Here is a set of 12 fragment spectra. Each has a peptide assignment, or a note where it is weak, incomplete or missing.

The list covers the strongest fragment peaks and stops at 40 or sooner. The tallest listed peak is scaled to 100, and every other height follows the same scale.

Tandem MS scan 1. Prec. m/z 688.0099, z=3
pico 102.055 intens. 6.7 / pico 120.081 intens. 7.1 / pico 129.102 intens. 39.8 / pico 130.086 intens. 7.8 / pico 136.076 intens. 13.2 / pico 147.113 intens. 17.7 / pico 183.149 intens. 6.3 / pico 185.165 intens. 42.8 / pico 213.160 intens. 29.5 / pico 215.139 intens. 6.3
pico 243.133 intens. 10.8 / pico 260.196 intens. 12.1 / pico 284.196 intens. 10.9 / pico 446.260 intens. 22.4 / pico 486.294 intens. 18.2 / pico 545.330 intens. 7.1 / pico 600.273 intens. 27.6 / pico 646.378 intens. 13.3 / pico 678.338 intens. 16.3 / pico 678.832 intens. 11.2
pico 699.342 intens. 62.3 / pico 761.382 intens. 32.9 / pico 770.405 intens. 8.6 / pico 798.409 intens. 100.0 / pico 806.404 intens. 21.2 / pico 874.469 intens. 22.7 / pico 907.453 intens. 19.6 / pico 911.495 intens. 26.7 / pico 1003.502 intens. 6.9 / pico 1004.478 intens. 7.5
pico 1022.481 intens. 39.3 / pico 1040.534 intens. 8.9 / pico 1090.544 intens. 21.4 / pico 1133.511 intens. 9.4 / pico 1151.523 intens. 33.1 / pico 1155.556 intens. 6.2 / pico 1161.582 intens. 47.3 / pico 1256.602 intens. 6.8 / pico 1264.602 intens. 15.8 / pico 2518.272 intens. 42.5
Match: DRNVDVVLEDTC[Carbamidomethyl]TVGEIK
Match probability: 0.99
Mods: carbamidomethylation on C12; Explained intensity: 69%; Backbone bonds with an ion: 12 of 17; Species: Homo sapiens; Neutral mass: 2061.008 Da
Peak labels:
m/z 102.055: E immonium
m/z 129.102: y1-H2O
m/z 130.086: y1-NH3
m/z 147.113: y1
m/z 185.165: VL-CO internal
m/z 213.160: VL internal
m/z 215.139: LE-CO internal
m/z 243.133: LE internal
m/z 260.196: y2
m/z 446.260: y4
m/z 545.330: y5
m/z 600.273: b5
m/z 646.378: y6
m/z 699.342: b6
m/z 798.409: b7
m/z 806.404: y7
m/z 907.453: y8
m/z 911.495: b8
m/z 1004.478: y9-H2O
m/z 1022.481: y9
m/z 1040.534: b9
m/z 1133.511: y10-H2O
m/z 1151.523: y10
m/z 1155.556: b10
m/z 1256.602: b11
m/z 1264.602: y11

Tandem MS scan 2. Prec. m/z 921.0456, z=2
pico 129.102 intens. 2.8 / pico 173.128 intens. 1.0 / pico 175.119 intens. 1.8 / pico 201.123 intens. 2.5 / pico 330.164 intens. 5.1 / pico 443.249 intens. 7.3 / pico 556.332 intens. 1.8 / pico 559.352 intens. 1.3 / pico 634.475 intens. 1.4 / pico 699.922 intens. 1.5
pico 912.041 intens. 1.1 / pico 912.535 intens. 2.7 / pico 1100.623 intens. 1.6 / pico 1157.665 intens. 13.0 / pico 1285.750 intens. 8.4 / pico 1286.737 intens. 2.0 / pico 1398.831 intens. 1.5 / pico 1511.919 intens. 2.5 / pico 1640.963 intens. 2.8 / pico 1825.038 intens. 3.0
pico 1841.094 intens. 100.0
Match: TVELIKGNLQSVGLTLR
Match probability: 0.99
Mods: none; Explained intensity: 34%; Backbone bonds with an ion: 8 of 16; Species: Homo sapiens; Neutral mass: 1840.077 Da
Peak labels:
m/z 173.128: a2
m/z 175.119: y1
m/z 201.123: b2
m/z 330.164: b3
m/z 443.249: b4
m/z 556.332: b5
m/z 559.352: y5
m/z 699.922: y13++
m/z 912.041: precursor-H2O++
m/z 912.535: precursor-NH3++
m/z 1100.623: y10
m/z 1157.665: y11
m/z 1285.750: y12
m/z 1398.831: y13
m/z 1511.919: y14
m/z 1640.963: y15

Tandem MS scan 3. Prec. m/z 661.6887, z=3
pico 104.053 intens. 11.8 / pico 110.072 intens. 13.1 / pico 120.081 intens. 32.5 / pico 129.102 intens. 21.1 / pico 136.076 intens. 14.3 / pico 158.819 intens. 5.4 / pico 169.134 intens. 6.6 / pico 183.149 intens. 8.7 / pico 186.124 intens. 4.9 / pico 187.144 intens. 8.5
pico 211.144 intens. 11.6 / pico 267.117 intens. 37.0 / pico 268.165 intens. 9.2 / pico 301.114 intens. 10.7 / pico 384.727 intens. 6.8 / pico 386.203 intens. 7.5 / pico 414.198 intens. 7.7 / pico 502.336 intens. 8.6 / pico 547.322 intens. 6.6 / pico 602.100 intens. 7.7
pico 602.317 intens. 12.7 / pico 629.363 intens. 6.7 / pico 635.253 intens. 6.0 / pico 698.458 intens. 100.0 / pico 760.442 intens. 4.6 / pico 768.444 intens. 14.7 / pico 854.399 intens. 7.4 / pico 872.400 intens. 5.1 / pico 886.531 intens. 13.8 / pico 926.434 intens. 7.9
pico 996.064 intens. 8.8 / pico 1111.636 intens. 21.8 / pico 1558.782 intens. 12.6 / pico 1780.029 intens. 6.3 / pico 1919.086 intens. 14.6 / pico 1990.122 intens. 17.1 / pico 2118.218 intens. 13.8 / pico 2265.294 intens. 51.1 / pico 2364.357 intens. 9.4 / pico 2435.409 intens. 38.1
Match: DGAGLGLSGGSPGASTPVLLTR
Match probability: 0.90
Mods: none; Explained intensity: 32%; Backbone bonds with an ion: 6 of 21; Species: Homo sapiens; Neutral mass: 1982.044 Da
Peak labels:
m/z 186.124: y3-H2O++
m/z 301.114: b4
m/z 386.203: a5
m/z 414.198: b5
m/z 502.336: y4
m/z 547.322: y11-H2O++
m/z 698.458: y6
m/z 854.399: b11-H2O
m/z 872.400: b11
m/z 886.531: y8
m/z 1111.636: y11

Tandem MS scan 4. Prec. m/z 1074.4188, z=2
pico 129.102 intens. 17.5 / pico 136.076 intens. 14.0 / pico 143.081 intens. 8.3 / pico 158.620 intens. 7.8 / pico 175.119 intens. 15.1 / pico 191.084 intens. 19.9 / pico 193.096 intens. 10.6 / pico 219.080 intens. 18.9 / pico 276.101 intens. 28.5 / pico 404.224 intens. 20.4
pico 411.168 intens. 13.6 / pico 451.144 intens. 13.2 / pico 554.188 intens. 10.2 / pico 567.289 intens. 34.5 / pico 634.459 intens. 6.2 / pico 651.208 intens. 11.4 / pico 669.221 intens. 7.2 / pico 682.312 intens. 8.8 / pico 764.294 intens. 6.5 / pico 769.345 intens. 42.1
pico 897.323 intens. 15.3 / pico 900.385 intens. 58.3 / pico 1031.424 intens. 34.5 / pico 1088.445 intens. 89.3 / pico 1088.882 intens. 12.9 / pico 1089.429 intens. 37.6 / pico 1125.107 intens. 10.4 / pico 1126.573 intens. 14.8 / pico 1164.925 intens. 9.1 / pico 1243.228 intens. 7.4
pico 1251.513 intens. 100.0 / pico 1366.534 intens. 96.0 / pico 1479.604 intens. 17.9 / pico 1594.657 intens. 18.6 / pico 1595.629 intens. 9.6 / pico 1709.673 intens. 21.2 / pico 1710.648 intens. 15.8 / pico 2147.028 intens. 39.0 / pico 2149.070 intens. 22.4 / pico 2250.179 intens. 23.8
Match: SMGYDDLDYGMMSDYGTAR
Match probability: 0.99
Mods: none; Explained intensity: 72%; Backbone bonds with an ion: 15 of 18; Species: Homo sapiens; Neutral mass: 2146.823 Da
Peak labels:
m/z 136.076: Y immonium
m/z 175.119: y1
m/z 191.084: a2
m/z 219.080: b2
m/z 276.101: b3
m/z 404.224: y4
m/z 451.144: GYDD internal
m/z 554.188: b5
m/z 567.289: y5
m/z 651.208: b6-H2O
m/z 669.221: b6
m/z 682.312: y6
m/z 764.294: b7-H2O
m/z 769.345: y7
m/z 897.323: b8
m/z 900.385: y8
m/z 1031.424: y9
m/z 1088.445: y10
m/z 1251.513: y11
m/z 1366.534: y12
m/z 1479.604: y13
m/z 1594.657: y14
m/z 1709.673: y15

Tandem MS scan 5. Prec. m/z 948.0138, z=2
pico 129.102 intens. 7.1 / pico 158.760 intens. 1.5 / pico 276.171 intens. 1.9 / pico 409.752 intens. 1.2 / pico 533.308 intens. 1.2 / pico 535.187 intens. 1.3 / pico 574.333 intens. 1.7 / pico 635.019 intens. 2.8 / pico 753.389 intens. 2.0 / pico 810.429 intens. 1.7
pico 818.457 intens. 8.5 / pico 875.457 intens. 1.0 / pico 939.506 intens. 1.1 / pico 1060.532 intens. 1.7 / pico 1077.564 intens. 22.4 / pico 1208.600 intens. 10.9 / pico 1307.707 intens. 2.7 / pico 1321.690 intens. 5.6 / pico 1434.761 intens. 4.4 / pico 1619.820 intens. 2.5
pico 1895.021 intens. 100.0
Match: FKGQILMPNIGYGSNKK
Match probability: 0.90
Mods: none; Explained intensity: 93%; Backbone bonds with an ion: 7 of 16; Species: Homo sapiens; Neutral mass: 1894.013 Da
Peak labels:
m/z 129.102: y1-H2O
m/z 276.171: b2
m/z 533.308: y5
m/z 574.333: b5
m/z 753.389: y7
m/z 810.429: y15++
m/z 818.457: b7
m/z 939.506: precursor-NH3++
m/z 1060.532: y10-NH3
m/z 1077.564: y10
m/z 1208.600: y11
m/z 1321.690: y12
m/z 1434.761: y13
m/z 1895.021: precursor

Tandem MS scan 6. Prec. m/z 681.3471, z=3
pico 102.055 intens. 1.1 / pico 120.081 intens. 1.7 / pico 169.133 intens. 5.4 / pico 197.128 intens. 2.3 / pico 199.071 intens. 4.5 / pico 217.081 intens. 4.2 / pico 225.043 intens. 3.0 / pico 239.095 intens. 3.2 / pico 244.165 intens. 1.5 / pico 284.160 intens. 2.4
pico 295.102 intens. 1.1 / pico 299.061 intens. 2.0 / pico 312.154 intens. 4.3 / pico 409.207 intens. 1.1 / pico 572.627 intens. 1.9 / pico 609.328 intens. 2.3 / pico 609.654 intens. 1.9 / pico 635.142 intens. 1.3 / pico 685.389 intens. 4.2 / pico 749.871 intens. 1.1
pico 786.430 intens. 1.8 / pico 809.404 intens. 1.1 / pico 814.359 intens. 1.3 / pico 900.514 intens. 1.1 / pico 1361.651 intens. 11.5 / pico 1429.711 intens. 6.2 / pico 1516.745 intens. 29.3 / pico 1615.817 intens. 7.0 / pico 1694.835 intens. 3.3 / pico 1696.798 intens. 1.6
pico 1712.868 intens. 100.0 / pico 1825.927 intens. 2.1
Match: ESLPVSGEESQLTPEKSPK
Match probability: 0.90
Mods: none; Explained intensity: 81%; Backbone bonds with an ion: 8 of 18; Species: Homo sapiens; Neutral mass: 2041.019 Da
Peak labels:
m/z 102.055: a1
m/z 169.133: PV-CO internal
m/z 197.128: PV internal
m/z 199.071: b2-H2O
m/z 217.081: b2
m/z 244.165: y2
m/z 284.160: PVS internal
m/z 312.154: b3-H2O
m/z 409.207: b4-H2O
m/z 685.389: y6
m/z 749.871: y14-H2O++
m/z 786.430: y7
m/z 1429.711: y13
m/z 1516.745: y14
m/z 1615.817: y15
m/z 1712.868: y16

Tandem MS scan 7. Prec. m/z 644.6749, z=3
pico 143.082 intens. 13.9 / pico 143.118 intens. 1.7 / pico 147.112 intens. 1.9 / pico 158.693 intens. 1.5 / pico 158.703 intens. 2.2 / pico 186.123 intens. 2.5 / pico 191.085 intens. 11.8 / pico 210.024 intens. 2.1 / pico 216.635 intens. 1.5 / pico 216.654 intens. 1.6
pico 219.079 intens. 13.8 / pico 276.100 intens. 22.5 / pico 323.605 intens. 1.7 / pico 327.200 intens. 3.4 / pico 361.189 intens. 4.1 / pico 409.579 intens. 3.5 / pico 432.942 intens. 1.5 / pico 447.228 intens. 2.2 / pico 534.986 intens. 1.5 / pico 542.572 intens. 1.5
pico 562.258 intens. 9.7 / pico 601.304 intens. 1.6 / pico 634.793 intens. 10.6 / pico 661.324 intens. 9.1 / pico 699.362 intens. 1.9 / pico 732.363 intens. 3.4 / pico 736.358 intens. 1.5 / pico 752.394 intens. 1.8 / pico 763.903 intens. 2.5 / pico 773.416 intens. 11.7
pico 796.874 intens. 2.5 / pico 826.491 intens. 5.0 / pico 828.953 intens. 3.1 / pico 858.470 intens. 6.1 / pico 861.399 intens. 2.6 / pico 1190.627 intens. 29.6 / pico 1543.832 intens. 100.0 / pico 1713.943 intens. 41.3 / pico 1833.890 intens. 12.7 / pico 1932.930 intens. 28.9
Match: SMGLPTSDEQKKQEILK
Match probability: 0.90
Mods: none; Explained intensity: 52%; Backbone bonds with an ion: 4 of 16; Species: Homo sapiens; Neutral mass: 1931.003 Da
Peak labels:
m/z 147.112: y1
m/z 191.085: a2
m/z 219.079: b2
m/z 276.100: b3
m/z 763.903: y13-NH3++
m/z 828.953: y14++
m/z 1543.832: y13
m/z 1713.943: y15

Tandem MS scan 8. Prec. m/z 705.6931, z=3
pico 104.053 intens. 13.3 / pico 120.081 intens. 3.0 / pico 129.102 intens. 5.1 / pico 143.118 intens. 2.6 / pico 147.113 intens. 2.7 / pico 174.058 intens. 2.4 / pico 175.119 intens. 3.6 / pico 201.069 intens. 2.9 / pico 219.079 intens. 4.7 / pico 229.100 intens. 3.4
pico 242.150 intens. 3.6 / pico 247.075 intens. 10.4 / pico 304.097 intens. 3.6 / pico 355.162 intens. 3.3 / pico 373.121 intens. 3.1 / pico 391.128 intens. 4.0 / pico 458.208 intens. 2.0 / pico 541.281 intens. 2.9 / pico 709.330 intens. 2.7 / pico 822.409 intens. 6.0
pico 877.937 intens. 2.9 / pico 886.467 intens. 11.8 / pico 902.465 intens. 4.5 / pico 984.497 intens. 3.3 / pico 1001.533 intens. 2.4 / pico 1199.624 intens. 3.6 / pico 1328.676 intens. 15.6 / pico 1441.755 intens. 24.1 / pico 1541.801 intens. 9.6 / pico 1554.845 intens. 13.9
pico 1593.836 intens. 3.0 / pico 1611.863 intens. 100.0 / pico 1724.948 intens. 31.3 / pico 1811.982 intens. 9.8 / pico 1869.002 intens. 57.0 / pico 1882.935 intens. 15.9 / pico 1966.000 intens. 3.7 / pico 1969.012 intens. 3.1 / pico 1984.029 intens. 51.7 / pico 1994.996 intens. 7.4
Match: MDGSLGLIEVVDVSTMHRR
Match probability: 0.99
Mods: none; Explained intensity: 79%; Backbone bonds with an ion: 11 of 18; Species: Homo sapiens; Neutral mass: 2114.057 Da
Peak labels:
m/z 104.053: M immonium
m/z 175.119: y1
m/z 219.079: a2
m/z 247.075: b2
m/z 304.097: b3
m/z 373.121: b4-H2O
m/z 391.128: b4
m/z 886.467: y7
m/z 1199.624: y10
m/z 1328.676: b13
m/z 1441.755: y12
m/z 1554.845: y13
m/z 1611.863: y14
m/z 1724.948: y15
m/z 1811.982: y16
m/z 1869.002: y17
m/z 1984.029: y18

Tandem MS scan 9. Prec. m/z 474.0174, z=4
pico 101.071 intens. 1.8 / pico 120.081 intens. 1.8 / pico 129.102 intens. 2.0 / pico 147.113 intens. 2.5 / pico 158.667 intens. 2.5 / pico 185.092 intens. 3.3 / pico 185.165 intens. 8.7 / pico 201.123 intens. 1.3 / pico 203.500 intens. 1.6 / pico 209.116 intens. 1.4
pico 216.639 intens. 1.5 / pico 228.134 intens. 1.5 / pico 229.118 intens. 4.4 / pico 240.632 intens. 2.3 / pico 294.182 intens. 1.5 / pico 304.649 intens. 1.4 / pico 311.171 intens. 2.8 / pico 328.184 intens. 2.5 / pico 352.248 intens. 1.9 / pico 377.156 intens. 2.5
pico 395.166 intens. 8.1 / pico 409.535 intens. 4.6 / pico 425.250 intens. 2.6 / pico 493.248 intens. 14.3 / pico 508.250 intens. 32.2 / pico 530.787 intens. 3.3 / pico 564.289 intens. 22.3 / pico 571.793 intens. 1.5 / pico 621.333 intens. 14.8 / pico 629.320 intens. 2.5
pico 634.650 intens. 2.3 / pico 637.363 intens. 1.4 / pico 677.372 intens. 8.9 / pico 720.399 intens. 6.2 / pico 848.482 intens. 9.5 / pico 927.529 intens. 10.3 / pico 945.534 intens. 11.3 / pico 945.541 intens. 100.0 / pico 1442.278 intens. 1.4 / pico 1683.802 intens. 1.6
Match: HEQILVLDPPTDLKFK
Match probability: 0.99
Mods: none; Explained intensity: 67%; Backbone bonds with an ion: 9 of 15; Species: Homo sapiens; Neutral mass: 1892.040 Da
Peak labels:
m/z 101.071: Q immonium
m/z 120.081: F immonium
m/z 129.102: y1-H2O
m/z 147.113: y1
m/z 201.123: LD-CO internal
m/z 229.118: LD internal
m/z 294.182: y2
m/z 311.171: b5++
m/z 328.184: VLD internal
m/z 377.156: b3-H2O
m/z 395.166: b3
m/z 508.250: b4
m/z 530.787: y9++
m/z 621.333: b5
m/z 720.399: b6
m/z 848.482: y7
m/z 927.529: y8-H2O
m/z 945.541: y8

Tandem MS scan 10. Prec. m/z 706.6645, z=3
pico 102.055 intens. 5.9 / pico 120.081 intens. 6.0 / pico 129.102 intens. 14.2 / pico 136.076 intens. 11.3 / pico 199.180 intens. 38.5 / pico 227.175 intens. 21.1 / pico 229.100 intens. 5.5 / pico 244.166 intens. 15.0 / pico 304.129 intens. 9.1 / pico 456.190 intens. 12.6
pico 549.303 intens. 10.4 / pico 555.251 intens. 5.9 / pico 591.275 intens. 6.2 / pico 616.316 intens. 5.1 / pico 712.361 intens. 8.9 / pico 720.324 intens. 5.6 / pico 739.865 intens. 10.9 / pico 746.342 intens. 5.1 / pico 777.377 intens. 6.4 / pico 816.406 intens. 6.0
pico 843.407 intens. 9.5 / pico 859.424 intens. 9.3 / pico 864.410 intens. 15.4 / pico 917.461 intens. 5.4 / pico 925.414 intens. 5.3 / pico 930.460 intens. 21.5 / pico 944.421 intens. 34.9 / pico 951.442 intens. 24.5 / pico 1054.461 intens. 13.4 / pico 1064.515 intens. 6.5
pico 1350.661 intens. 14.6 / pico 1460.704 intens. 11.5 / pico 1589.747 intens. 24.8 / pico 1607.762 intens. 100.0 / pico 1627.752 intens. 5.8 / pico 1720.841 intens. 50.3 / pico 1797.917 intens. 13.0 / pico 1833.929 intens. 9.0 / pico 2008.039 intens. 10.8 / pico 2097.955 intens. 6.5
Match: EANVHC[Carbamidomethyl]TLELSSSVWEEK
Match probability: 0.90
Mods: carbamidomethylation on C6; Explained intensity: 15%; Backbone bonds with an ion: 6 of 17; Species: Homo sapiens; Neutral mass: 2116.972 Da
Peak labels:
m/z 102.055: a1
m/z 129.102: y1-H2O
m/z 591.275: y4
m/z 777.377: y6
m/z 864.410: y7
m/z 925.414: b8
m/z 951.442: y8
m/z 1054.461: b9

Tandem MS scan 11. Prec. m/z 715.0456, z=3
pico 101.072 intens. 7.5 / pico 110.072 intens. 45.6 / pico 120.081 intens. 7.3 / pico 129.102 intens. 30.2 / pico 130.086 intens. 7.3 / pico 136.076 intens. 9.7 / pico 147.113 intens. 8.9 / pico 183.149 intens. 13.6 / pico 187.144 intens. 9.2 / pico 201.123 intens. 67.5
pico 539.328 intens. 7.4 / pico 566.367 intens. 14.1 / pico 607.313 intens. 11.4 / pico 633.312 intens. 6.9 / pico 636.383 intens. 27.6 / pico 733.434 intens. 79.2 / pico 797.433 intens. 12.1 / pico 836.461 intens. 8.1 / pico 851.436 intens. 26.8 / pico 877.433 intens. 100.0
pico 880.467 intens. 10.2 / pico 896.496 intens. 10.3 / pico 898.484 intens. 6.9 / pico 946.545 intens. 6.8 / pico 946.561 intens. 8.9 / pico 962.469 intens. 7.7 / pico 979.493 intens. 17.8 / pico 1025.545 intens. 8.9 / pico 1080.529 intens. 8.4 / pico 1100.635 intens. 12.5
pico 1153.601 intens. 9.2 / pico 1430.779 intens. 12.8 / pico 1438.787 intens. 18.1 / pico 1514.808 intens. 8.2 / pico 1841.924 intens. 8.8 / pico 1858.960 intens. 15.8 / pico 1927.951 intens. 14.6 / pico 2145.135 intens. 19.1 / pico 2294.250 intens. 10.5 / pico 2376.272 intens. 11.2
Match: EEITKVPENLLPFAVQC[Carbamidomethyl]R
Match probability: 0.60
Neutral mass: 2142.115 Da
Peak labels:
m/z 101.072: Q immonium
m/z 120.081: F immonium
m/z 633.312: y5
m/z 797.433: b7
m/z 877.433: y7
m/z 896.496: b16-NH3++
m/z 1153.601: b10

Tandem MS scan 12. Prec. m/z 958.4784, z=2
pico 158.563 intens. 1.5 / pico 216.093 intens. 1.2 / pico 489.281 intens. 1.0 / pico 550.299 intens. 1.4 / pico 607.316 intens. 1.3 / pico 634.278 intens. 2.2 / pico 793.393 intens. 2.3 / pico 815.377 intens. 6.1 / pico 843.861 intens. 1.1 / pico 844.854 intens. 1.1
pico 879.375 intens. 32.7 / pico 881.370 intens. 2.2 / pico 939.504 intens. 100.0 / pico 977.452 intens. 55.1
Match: [Acetyl]-GEQNHSPGKELQHRTR
Match probability: 0.60
Neutral mass: 1914.942 Da
Peak labels:
m/z 939.504: y7
m/z 977.452: b9

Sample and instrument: Taxonomy: Homo sapiens. Proteins were cut into peptides with trypsin. Instrument: Q Exactive Plus. Peaks come from MaxQuant's processed lists, in which most multiply charged fragments are given as 1+.